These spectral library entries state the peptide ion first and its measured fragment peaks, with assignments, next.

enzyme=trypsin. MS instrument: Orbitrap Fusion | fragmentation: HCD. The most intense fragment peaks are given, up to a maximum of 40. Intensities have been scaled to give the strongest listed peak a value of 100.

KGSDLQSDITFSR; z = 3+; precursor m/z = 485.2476
129.102 30
130.086 13
136.076 29
147.113 24
157.133 16
171.149 23
175.119 12 y1
185.092 23
185.165 15
187.144 27
191.118 13
197.128 11
199.144 13
201.123 25
213.087 10
213.159 10
215.139 11
219.113 13
229.118 32
233.165 30
235.144 14
296.124 36
314.134 21
388.182 12 b4
409.217 21 y3
501.267 15 b5
510.266 46 y4
518.292 11
532.272 12
539.354 100
557.327 11
594.841 11
623.350 16 y5
646.318 31
652.437 10
707.407 10
745.387 21
753.483 12
825.408 15 y7
831.381 22 b8
Reliability: high, 99%

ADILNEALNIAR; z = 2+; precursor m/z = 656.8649
120.080 52
129.102 31
130.086 31
136.075 89
143.117 14
147.112 32
159.091 30
173.128 16
173.462 36
175.107 30
175.118 36 y1
185.091 35
187.071 16 b2
187.144 28
191.081 33
197.128 20
199.180 16
201.123 25
203.102 23
215.138 56
243.133 27
244.165 25
258.108 20
298.176 29
300.155 59 b3
322.154 23
442.266 23
473.282 23 y4
504.317 23
586.366 28 y5
616.328 17
786.446 34 y7
831.458 19
868.463 15
900.487 100 y8
961.496 23
993.616 14
994.621 19
1013.571 39 y9
1074.559 31
Reliability: high, 99%

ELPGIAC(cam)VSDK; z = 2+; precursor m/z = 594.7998
120.081 7
126.091 4
129.102 8 y1-H2O
130.086 4 y1-NH3
136.076 9
147.113 10 y1
155.081 20 int. PG
157.133 13 int. IA-CO
173.128 5
173.460 6
185.128 8 int. IA
185.165 10
197.128 10
199.180 16
201.123 7
213.160 7
215.139 48 a2
225.123 5 b2-H2O
227.175 5
240.171 9
243.134 9 b2
268.166 9 int. LPG
339.203 5 int. PGIA
349.172 6 y3
355.070 10
458.749 4
473.737 100 y9^2+
608.270 8 y5
662.386 11
679.307 25 y6
682.317 8
792.390 9 y7
800.361 5
849.412 21 y8
852.420 5
946.464 34 y9
949.473 10
962.512 13
966.513 4
972.533 6
Reliability: high, 99%